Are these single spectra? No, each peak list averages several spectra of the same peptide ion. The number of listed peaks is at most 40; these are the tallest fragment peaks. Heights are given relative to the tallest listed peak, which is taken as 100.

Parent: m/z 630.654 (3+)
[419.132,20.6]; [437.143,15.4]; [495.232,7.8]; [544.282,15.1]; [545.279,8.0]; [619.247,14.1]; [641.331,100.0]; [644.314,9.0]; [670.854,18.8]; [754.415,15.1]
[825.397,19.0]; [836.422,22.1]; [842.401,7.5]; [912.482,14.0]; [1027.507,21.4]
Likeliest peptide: EFC(cam)LSLLDGTLPPYHK - fairly confident
Molecular formula: C87H132N20O25S; Stretches of unproven order: E1-C3, S5-L7, G9-T10, P13-K16
Identified fragments:
[419.132,20.6] [b3-H2O]; [437.143,15.4] [b3]; [495.232,7.8] [internal-PPYH]; [544.282,15.1] [y4]; [545.279,8.0] [y4 M+1]; [619.247,14.1] [b5-H2O]; [641.331,100.0] [y5]; [644.314,9.0] [unknown]; [670.854,18.8] [y12(2+)]; [754.415,15.1] [y6]
[825.397,19.0] [unknown]; [836.422,22.1] [unknown]; [842.401,7.5] [unknown]; [912.482,14.0] [y8]; [1027.507,21.4] [y9]

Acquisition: Source species: Zea mays. Fragmentation mode: CID.